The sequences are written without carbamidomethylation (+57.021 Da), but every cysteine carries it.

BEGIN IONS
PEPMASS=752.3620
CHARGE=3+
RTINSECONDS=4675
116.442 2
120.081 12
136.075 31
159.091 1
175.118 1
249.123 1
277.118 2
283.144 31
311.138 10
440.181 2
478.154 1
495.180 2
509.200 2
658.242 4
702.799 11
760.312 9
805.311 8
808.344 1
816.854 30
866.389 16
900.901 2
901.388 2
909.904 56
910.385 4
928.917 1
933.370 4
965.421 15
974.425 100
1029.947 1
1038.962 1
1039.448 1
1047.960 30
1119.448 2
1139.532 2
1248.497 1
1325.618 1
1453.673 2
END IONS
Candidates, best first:
  GNHDVYNIPSLESITNYYR - 60%
Observed mass: 2254.064 Da
Peak annotations:
- y_1, 175.118
- y_11-NH3, 1325.618
- imm Y, 136.075
Another precursor seems to contribute: YFESVLDREWQFYCCR (3+, m/z 753.33): b_2 311.138, b_3 440.181, y_3 495.180, y_4 658.242, y_5 805.311, y_6 933.370, y_7 1119.448, b_9 1139.532, y_8 1248.497, b_11 1453.673

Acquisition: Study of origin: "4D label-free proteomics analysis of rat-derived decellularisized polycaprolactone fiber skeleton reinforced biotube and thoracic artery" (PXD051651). Derived from Rattus norvegicus. The study profiles the proteins in two decellularized rat-derived scaffolds to judge their capacity to induce vascular regeneration as vascular grafts. It compares a decellularized polycaprolactone fiber skeleton reinforced biotube with decellularized thoracic artery using label-free proteomics. Sample details: material: decellularized polycaprolactone fiber reinforced biotube. Digestion enzyme: trypsin. Setup: Orbitrap Fusion, HCD.